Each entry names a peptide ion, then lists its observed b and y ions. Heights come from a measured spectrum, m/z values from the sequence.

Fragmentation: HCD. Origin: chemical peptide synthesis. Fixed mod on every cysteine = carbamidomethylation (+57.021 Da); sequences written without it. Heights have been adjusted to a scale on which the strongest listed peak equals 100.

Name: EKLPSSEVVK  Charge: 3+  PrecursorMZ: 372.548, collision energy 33
	147.1128 | 100 y1
	246.1812 | 31 y2
	258.1448 | 31 b2
	371.2289 | 17 b3
	345.2496 | 17 y3
	648.3563 | 12 y6
	474.2922 | 12 y4
	555.3137 | 5 b5
	173.1284 | 3 y3^2
	745.4091 | 3 y7

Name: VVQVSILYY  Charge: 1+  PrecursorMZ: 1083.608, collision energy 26
	739.4713 | 100 b7
	327.2027 | 98 b3
	626.3872 | 58 b6
	426.2711 | 49 b4
	513.3031 | 47 b5
	902.5346 | 36 b8
	345.1445 | 12 y2
	885.4716 | 8 y7
	199.1441 | 6 b2
	458.2286 | 5 y3
	658.3447 | 3 y5
	182.0812 | 2 y1

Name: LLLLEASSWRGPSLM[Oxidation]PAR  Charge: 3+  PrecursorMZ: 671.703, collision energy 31
	227.1754 | 100 b2
	780.8830 | 85 y14^2
	893.9670 | 80 y16^2
	837.4250 | 75 y15^2
	716.3617 | 45 y13^2
	340.2595 | 34 b3
	680.8431 | 24 y12^2
	175.1190 | 23 y1
	637.3271 | 14 y11^2
	787.4131 | 12 y7
	950.5091 | 11 y17^2
	884.4767 | 9 b16^2
	844.4346 | 8 y8
	593.8111 | 6 y10^2
	690.3604 | 4 y6
	343.2088 | 3 y3
	453.3435 | 2 b4

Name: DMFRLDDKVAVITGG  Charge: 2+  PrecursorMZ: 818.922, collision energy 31
	596.2950 | 100 b10^2
	893.3822 | 74 b7
	645.8292 | 67 b11^2
	234.1084 | 58 y3
	560.7764 | 50 b9^2
	1290.6511 | 43 b11
	778.3552 | 42 b6
	1021.4772 | 42 b8
	702.3712 | 39 b12^2
	1191.5826 | 34 b10
	1120.5455 | 31 b9
	347.1925 | 27 y4
	550.2442 | 20 b4
	663.3283 | 18 b5
	752.8951 | 16 b13^2
	781.4058 | 14 b14^2
	247.0747 | 12 b2
	761.4083 | 12 y14^2
	1403.7351 | 12 b12
	511.2422 | 9 b8^2
	446.2609 | 5 y5

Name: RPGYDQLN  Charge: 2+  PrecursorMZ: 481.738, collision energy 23
	717.3315 | 100 b6
	133.0608 | 90 y1
	830.4155 | 87 b7
	359.1694 | 25 b6^2
	589.2729 | 21 b5
	246.1448 | 16 y2
	415.7114 | 16 b7^2
	474.2459 | 9 b4
	254.1611 | 8 b2
	295.1401 | 2 b5^2
	489.2303 | 1 y4
	374.2034 | 1 y3
	311.1826 | 1 b3

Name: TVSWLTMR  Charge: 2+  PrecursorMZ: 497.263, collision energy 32
	793.4025 | 100 y6
	201.1234 | 19 b2
	520.2912 | 19 y4
	706.3705 | 13 y5
	407.2071 | 9 y3
	175.1190 | 3 y1
	288.1554 | 3 b3
	306.1594 | 2 y2
	892.4709 | 2 y7
	397.2049 | 1 y6^2
	353.6889 | 1 y5^2
	688.3665 | 1 b6

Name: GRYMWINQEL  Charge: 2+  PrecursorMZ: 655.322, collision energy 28
	807.3970 | 100 b6
	921.4399 | 65 b7
	694.3130 | 49 b5
	1049.4985 | 47 b8
	508.2337 | 31 b4
	132.1019 | 27 y1
	1178.5411 | 20 b9
	525.2529 | 20 b8^2
	589.7742 | 14 b9^2

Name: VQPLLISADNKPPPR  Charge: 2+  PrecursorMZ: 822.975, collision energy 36
	823.4421 | 100 y7
	981.5112 | 51 y9
	1094.5953 | 40 y10
	466.2773 | 35 y4
	1417.8162 | 28 y13
	708.4152 | 26 y6
	1207.6793 | 24 y11
	175.1190 | 24 y1
	228.1343 | 23 b2
	709.4117 | 20 y13^2
	894.4792 | 16 y8
	491.2592 | 5 y9^2
	604.3433 | 4 y11^2
	369.2245 | 4 y3
	325.1870 | 3 b3
	594.3722 | 3 y5

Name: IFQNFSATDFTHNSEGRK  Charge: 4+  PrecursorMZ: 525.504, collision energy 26
	646.3049 | 100 y11^2
	681.8235 | 96 y12^2
	595.7811 | 63 y10^2
	725.3395 | 60 y13^2
	538.2676 | 29 y9^2
	431.2057 | 26 y11^3
	503.2613 | 25 b4
	261.1598 | 20 b2
	650.3297 | 16 b5
	662.6415 | 16 y17^3
	464.7334 | 13 y8^2
	613.6187 | 12 y16^3
	147.1128 | 11 y1
	414.2096 | 11 y7^2
	690.3529 | 11 y6
	389.2183 | 9 b3
	454.8847 | 8 y12^3
	855.8951 | 7 y15^2
	532.9182 | 7 y14^3
	798.8737 | 6 y14^2
	651.6344 | 5 b17^3
	576.3100 | 4 y5

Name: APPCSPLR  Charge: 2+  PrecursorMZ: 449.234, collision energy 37
	729.3712 | 100 y6
	632.3185 | 20 y5
	365.1892 | 18 y6^2
	413.7156 | 17 y7^2
	472.2878 | 12 y4
	175.1190 | 10 y1
	169.0972 | 10 b2
	385.2558 | 6 y3
	826.4240 | 2 y7
	316.6629 | 1 y5^2

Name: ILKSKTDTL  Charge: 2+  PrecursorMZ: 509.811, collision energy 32
	792.4462 | 100 y7
	664.3512 | 51 y6
	453.2687 | 33 y8^2
	396.7267 | 30 y7^2
	905.5302 | 26 y8
	227.1754 | 18 b2
	233.1496 | 9 y2
	577.3192 | 9 y5
	444.2635 | 8 b8^2
	887.5197 | 7 b8
	132.1019 | 7 y1
	786.4720 | 4 b7
	393.7396 | 2 b7^2
	442.3024 | 2 b4
	449.2242 | 2 y4
	671.4450 | 1 b6
	570.3973 | 1 b5
	355.2704 | 1 b3
	348.1765 | 1 y3